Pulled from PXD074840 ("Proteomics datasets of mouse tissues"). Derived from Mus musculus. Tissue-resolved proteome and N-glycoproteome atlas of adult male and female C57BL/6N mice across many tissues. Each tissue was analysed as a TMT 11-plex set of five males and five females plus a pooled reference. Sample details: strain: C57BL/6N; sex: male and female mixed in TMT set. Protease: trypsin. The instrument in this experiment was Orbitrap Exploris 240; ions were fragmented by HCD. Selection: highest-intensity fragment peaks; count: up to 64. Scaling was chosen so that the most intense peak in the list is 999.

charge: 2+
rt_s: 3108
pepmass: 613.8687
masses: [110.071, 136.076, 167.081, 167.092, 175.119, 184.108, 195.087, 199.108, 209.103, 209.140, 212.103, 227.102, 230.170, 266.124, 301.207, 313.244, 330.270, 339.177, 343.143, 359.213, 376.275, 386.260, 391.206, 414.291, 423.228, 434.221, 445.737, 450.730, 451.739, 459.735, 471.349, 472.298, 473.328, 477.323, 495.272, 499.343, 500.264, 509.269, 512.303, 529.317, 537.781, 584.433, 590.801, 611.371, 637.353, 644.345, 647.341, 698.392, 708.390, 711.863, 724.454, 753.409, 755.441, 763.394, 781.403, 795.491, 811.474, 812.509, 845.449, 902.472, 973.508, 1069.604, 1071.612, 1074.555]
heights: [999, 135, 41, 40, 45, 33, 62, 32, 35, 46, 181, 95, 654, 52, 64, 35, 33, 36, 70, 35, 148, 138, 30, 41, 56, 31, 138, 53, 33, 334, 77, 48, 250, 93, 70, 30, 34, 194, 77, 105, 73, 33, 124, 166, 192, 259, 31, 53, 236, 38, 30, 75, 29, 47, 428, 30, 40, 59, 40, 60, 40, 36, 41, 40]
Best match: (tmt)-ELPELLQR
Probability: 90%
Elemental formula: C52[13C]4H96N13[15N]O16 | Calculated monoisotopic mass: 1225.7233 Da | Mass error: -0.4 ppm | Intensity explained: 13% | Protein match: Programmed cell death 6-interacting protein (Pdcd6ip, Q9WU78) | Observed mass: 1225.723 Da | Stretches of unproven order: P3-E4, L6-Q7
Ions assigned:
m/z 175.119: y1+
m/z 230.170: intact tag
m/z 359.213: b1+
m/z 472.298: b2+
m/z 698.392: b4+
m/z 755.441: y6+
m/z 811.474: b5+